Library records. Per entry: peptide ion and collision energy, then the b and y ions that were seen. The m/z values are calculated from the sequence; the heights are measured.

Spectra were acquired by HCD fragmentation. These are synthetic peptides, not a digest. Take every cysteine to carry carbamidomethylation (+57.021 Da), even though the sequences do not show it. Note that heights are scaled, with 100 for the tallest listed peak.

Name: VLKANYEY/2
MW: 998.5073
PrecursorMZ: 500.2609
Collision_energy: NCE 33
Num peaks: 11
182.081 100 y1
213.160 15 b2
311.124 2 y2
341.255 3 b3
412.292 8 b4
474.187 1 y3
526.335 17 b5
689.398 25 b6
787.362 35 y6
818.441 12 b7
900.446 12 y7

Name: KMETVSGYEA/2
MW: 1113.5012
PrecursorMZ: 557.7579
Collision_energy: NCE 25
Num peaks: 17
219.098 22 y2
260.143 2 b2
367.181 1 b7 2+
382.161 4 y3
389.185 10 b3
439.182 3 y4
448.713 10 b8 2+
490.233 7 b4
513.234 13 b9 2+
526.214 11 y5
589.301 32 b5
625.283 2 y6
676.333 17 b6
726.330 2 y7
733.355 69 b7
896.418 100 b8
1025.461 28 b9

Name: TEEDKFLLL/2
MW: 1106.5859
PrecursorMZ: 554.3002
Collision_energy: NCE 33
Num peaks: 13
132.102 56 y1
231.098 88 b2
245.186 38 y2
360.140 10 b3
432.211 6 b7 2+
475.167 10 b4
603.262 16 b5
633.433 6 y5
748.460 16 y6
750.330 44 b6
863.415 100 b7
877.503 40 y7
976.499 27 b8

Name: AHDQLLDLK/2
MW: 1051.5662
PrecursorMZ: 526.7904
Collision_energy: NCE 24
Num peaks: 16
147.113 20 y1
209.103 79 b2
260.197 100 y2
324.130 14 b3
375.224 11 y3
397.196 2 b7 2+
452.189 7 b4
488.308 8 y4
491.272 63 y8 2+
565.273 14 b5
601.392 6 y5
678.357 11 b6
729.451 11 y6
793.384 73 b7
844.477 80 y7
906.468 12 b8

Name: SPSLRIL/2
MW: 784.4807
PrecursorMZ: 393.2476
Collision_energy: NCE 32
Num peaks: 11
132.102 4 y1
185.092 14 b2
245.186 2 y2
271.158 1 b5 2+
272.124 1 b3
349.732 28 y6 2+
401.287 8 y3
514.371 18 y4
541.309 3 b5
601.403 100 y5
698.456 11 y6

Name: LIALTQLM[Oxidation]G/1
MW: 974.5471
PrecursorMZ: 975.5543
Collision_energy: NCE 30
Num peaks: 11
223.075 46 y2
227.175 45 b2
298.213 100 b3
336.159 71 y3
411.297 33 b4
464.217 18 y4
512.344 24 b5
565.265 23 y5
640.403 49 b6
753.487 32 b7
900.522 7 b8

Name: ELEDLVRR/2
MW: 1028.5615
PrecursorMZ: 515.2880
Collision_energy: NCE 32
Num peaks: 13
175.119 79 y1
243.134 23 b2
272.190 100 y4 2+
329.703 34 y5 2+
331.220 8 y2
394.225 18 y6 2+
430.288 7 y3
450.767 44 y7 2+
543.373 10 y4
600.288 6 b5
658.399 5 y5
787.442 15 y6
855.457 31 b7

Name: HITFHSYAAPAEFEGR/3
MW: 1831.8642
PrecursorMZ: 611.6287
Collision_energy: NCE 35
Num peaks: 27
175.119 12 y1
232.140 30 y2
251.150 33 b2
318.666 64 b5 2+
352.198 8 b3
361.183 7 y3
362.182 100 b6 2+
403.196 33 y7 2+
438.714 2 y8 2+
443.714 29 b7 2+
479.233 39 b8 2+
499.266 22 b4
508.251 26 y4
514.751 7 b9 2+
636.325 7 b5
637.294 24 y5
667.810 1 y12 2+
708.331 37 y6
723.357 7 b6
805.384 89 y7
876.421 22 y8
886.421 2 b7
947.458 22 y9
957.458 4 b8
1028.495 3 b9
1110.521 9 y10
1197.553 9 y11

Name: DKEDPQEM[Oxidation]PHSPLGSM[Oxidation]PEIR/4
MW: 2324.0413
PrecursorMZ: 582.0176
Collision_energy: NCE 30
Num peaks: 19
175.119 3 y1
244.129 4 b2
257.653 17 y4 2+
288.203 17 y2
331.171 5 y5 2+
373.172 4 b3
417.246 4 y3
488.199 16 b4
495.198 1 b8 2+
514.298 100 y4
655.770 7 b11 2+
661.334 3 y5
704.296 3 b12 2+
713.310 3 b6
760.838 7 b13 2+
789.349 15 b14 2+
805.387 3 y7
832.865 8 b15 2+
842.353 3 b7

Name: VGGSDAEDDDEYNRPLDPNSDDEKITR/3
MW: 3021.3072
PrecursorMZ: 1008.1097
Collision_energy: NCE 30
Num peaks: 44
157.097 14 b2
175.119 6 y1
214.119 11 b3
276.167 4 y2
301.151 6 b4
389.251 4 y3
416.178 19 b5
487.215 6 b6
517.346 7 y4
539.262 1 y9 2+
587.789 60 y10 2+
616.257 7 b7
645.302 5 y11 2+
646.388 20 y5
731.284 4 b8
750.370 8 y13 2+
761.415 16 y6
762.298 2 b14 2+
828.421 9 y14 2+
846.311 4 b9
867.366 2 b16 2+
876.442 4 y7
885.442 15 y15 2+
924.880 8 b17 2+
961.338 2 b10
963.474 9 y8
966.974 24 y16 2+
1031.495 23 y17 2+
1077.517 4 y9
1089.009 23 y18 2+
1146.522 24 y19 2+
1174.570 100 y10
1204.036 46 y20 2+
1268.557 42 y21 2+
1289.597 5 y11
1304.076 29 y22 2+
1361.589 17 y23 2+
1367.487 2 b13
1405.105 4 y24 2+
1433.616 12 y25 2+
1462.127 12 y26 2+
1499.734 5 y13
1523.588 2 b14
1848.752 3 b17

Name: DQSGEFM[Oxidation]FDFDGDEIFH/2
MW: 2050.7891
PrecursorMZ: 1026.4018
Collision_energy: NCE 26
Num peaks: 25
156.077 89 y1
244.093 60 b2
303.145 46 y2
331.125 15 b3
388.146 9 b4
416.229 16 y3
517.189 25 b5
545.272 18 y4
660.299 18 y5
664.257 20 b6
717.320 50 y6
768.311 22 y12 2+
811.293 31 b7
832.347 100 y7
861.343 9 y14 2+
904.859 47 y15 2+
958.361 21 b8
979.416 77 y8
1073.388 11 b9
1094.443 98 y9
1220.456 11 b10
1241.511 84 y10
1388.546 48 y11
1535.615 42 y12
1721.679 15 y14

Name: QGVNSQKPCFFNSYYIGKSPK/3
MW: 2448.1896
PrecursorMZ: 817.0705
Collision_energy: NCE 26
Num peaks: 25
147.113 12 y1
186.087 37 b2
244.166 53 y2
285.156 63 b3
331.198 51 y3
478.266 11 y8 2+
516.314 55 y5
578.803 14 y10 2+
629.398 38 y6
652.338 12 y11 2+
742.384 15 b7
792.461 74 y7
839.437 23 b8
854.414 85 y14 2+
918.461 33 y15 2+
955.525 48 y8
967.449 22 b16 2+
1026.006 38 y17 2+
1042.557 44 y9
1083.028 100 y18 2+
1132.562 37 y19 2+
1156.600 47 y10
1161.073 26 y20 2+
1303.668 16 y11
1707.820 19 y14